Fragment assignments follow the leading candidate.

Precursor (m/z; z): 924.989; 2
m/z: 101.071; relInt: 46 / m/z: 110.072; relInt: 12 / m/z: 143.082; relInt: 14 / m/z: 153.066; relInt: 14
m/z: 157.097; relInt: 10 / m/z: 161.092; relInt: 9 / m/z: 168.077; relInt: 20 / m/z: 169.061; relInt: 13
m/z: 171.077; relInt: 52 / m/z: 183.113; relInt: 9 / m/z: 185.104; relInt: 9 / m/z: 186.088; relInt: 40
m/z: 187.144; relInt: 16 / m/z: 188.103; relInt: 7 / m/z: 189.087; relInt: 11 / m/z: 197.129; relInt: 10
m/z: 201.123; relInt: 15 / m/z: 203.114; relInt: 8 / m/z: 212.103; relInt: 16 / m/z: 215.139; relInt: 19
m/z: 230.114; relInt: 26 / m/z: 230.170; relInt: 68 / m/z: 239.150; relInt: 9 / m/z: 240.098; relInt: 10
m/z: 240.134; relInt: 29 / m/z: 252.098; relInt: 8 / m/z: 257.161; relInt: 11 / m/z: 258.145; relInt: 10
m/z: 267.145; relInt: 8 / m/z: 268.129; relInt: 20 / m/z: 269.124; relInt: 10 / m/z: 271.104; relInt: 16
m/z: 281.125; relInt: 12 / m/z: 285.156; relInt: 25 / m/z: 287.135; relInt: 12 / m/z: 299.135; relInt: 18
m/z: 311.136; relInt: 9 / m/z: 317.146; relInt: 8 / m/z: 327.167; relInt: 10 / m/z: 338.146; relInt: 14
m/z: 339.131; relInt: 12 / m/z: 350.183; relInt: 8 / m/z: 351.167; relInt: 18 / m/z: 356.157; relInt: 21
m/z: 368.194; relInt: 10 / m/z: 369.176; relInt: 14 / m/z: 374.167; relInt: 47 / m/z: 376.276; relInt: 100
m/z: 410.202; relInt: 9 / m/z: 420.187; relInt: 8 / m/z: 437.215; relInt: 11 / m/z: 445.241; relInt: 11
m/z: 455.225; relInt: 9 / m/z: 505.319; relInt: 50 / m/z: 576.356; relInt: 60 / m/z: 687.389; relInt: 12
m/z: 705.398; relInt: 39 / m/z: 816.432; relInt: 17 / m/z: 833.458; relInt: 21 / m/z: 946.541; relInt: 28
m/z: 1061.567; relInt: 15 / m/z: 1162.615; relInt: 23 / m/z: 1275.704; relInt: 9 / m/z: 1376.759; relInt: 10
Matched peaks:
* 376.276 = y1
* 505.319 = y2
* 576.356 = y3
* 705.398 = y4
* 833.458 = y5
* 946.541 = y6
* 1061.567 = y7
* 1162.615 = y8
* 1275.704 = y9
* 1376.759 = y10
* 189.087 = b2
* 317.146 = b3
* 374.167 = b4
* 687.389 = y4-18
* 816.432 = y5-17
* 171.077 = b2-18
* 299.135 = b3-18
* 356.157 = b4-18
* 455.225 = b5-18
* 161.092 = a2
* 157.097 = GV internal
* 183.113 = VT-18 internal
* 186.088 = QG internal
* 187.144 = TL-28 internal
* 197.129 = TL-18 internal
* 201.123 = VT internal
* 212.103 = TQ-18 internal
* 215.139 = TL internal
* 230.114 = TQ internal
* 240.134 = GVT-18 internal
* 258.145 = GVT internal
* 269.124 = TQG-18 internal
* 285.156 = QGV internal
* 287.135 = TQG internal
* 101.071 = immonium Q
* 230.170 = intact tag
Best candidate: STQGVTLTDLQEAEK(tmt)
Confidence: almost certain, 99%
Molecular formula: C75[13C]4H134N19[15N]O30 | Calculated mass: 1847.9679 Da | Cleavages seen: 13 of 14 | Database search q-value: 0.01

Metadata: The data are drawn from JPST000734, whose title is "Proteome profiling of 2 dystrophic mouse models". Sample species: Mus musculus. Sample conditions: strain: C57BL/6 background; material: tibialis anterior muscle; health: mixed: healthy and Duchenne muscular dystrophy models; time: 16 weeks of age; multiplexed genotypes: wild type, mdx, mdx52 (3 mice each); fraction: IEF fraction 32. The digestion used trypsin. The instrument in this experiment was Q Exactive; ions were fragmented by HCD.